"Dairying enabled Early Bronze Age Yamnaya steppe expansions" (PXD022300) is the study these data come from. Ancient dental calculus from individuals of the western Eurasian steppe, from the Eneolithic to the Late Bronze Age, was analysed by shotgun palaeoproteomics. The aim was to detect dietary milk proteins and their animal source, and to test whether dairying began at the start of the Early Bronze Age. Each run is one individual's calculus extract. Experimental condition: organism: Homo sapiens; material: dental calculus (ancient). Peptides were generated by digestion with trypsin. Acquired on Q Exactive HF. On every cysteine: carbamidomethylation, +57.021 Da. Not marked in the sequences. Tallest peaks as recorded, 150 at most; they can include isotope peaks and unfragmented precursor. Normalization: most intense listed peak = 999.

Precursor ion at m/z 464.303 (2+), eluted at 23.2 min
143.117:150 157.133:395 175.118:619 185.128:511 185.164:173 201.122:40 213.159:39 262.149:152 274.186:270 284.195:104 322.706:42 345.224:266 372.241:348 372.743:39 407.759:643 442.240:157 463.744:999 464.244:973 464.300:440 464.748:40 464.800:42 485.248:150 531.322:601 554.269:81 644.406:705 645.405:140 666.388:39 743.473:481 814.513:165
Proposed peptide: IAVIKEVR
Estimated confidence: 0.99
PTMs: none
Elemental formula: C42H78N12O11
Calculated mass: 926.5913 Da
Explained intensity: 65%
Bonds covered: 6 of 7
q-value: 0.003
Precursor neutral mass: 926.591 Da
Order taken from the database: K5-E6
Matched peaks:
175.118,y1
274.186,y2
531.322,y4
644.406,y5
322.706,y5++
743.473,y6
372.241,y6++
814.513,y7
407.759,y7++
185.128,b2
284.195,b3
157.133,a2
464.300,precursor++
185.164,internal VI-CO
213.159,internal VI
372.743,y6++ iso1
464.800,precursor++ iso1
645.405,y5 iso1